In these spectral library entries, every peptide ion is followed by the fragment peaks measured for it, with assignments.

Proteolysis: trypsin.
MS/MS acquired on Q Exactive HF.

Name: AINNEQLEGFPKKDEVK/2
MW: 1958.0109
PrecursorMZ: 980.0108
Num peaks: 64
126.055 145
129.102 678 y1-H2O
130.086 172 y1-NH3
138.055 535
147.112 351 y1
157.133 704 a2
168.066 110
184.072 125
185.128 334 b2
204.086 145
212.067 223
218.765 115
226.154 652 internal PK
228.134 122 internal IN
229.093 556 internal NN
229.117 83 internal EV
244.092 172 internal NE
245.075 110 internal DE
246.180 390 y2
299.171 206 b3
341.109 167
354.249 202 internal PKK
357.213 186 y3-H2O
358.136 423 internal NNE
371.195 84
372.152 161 internal NEQ
375.223 120 y3
413.214 114 b4
451.262 82
452.140 103
469.165 139
469.277 107 internal PKKD
486.195 146 internal NNEQ
490.250 420 y4
497.233 80
508.207 103
523.178 82
525.231 153 b5-NH3
542.254 394 b5
598.324 237
600.337 95 y5-H2O
618.344 301 y5
636.261 99
653.287 188 b6-NH3
670.313 92 b6
697.389 631 internal PKKDEV
715.397 81
766.374 110 b7-NH3
802.404 120
825.483 123 y7-H2O
843.492 999 y7
901.466 151
902.487 112
913.439 91
990.548 177 y8
1030.547 125 y9-NH3
1047.576 476 y9
1049.572 87
1158.605 135 y10-H2O
1176.626 347 y10
1289.719 327 y11
1290.693 158
1400.715 207
1417.755 141 y12
How sure: very strong

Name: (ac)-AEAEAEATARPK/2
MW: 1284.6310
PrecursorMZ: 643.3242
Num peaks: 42
120.081 95
129.102 496 y1-H2O
130.051 92
138.055 107
147.113 101 y1
155.082 121 internal AT-H2O
156.077 125
173.092 235 internal AT
175.119 130
183.076 115 internal EA-H2O
197.128 107
201.087 340 internal EA
212.105 97
213.088 79
216.379 220
226.119 111
227.101 99
243.098 999 b2
244.165 176 y2
272.127 92
298.137 76
302.796 81
305.300 77
312.120 146 internal EAE-H2O
314.135 559 b3
330.130 104 internal EAE
442.351 86
443.177 271 b4
443.914 70
450.645 78
513.308 130
514.216 100 b5
572.349 225 y5
715.356 90
754.414 133 y7-H2O
772.430 338 y7
826.440 86 y8-NH3
843.190 79
843.466 563 y8
920.504 88
972.501 185 y9
1043.537 142 y10
How sure: very strong

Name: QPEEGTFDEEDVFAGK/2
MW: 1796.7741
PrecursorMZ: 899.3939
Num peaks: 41
120.081 787 F immonium
129.102 999 y1-H2O
130.086 126 y1-NH3
136.076 194
138.055 197
147.113 379 y1
155.782 113
173.128 152
181.097 432
186.124 227 y2-H2O
187.072 122 internal EG
187.108 119 y2-NH3
199.109 155
201.123 230
204.135 769 y2
208.109 327 b2-H2O
209.092 460 b2-NH3
212.105 176
218.401 220
226.118 281 b2
241.081 397 internal EE-H2O
245.078 218 internal DE
259.093 363 internal EE
272.163 145
275.171 831 y3
298.103 225
310.142 139
338.135 381 b3-NH3
399.153 137
422.242 786 y4
466.195 176 b4-H2O
489.142 151
521.304 172 y5
543.220 141
636.333 243 y6
723.288 198
884.853 133
886.357 125 b8-H2O
894.422 185 y8
1259.446 355
1801.103 143
How sure: very strong

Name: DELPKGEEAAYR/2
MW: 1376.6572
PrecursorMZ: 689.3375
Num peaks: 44
120.082 67
129.102 999
130.086 53
136.064 59
136.076 232 Y immonium
147.113 97
152.057 84
158.092 74 y1-NH3
159.077 82 internal GE-CO
169.097 58
173.129 103
175.119 336 y1
177.947 42
186.124 50 internal KG
187.071 68 internal GE
197.129 68
199.072 61
201.125 64
215.140 58
217.082 389 a2
226.118 53
226.154 391 internal PK
235.118 53
244.092 48
244.165 50
245.077 718 b2
249.099 58
250.674 47
275.149 67
281.764 45
333.177 55
434.228 70
462.233 89 y8++
480.255 145 y4
510.762 167 y9++
609.296 119 y5
616.318 90
617.333 57
683.335 47
738.341 116 y6
795.361 860 y7
923.461 248 y8
1020.508 744 y9
1022.505 72
How sure: very strong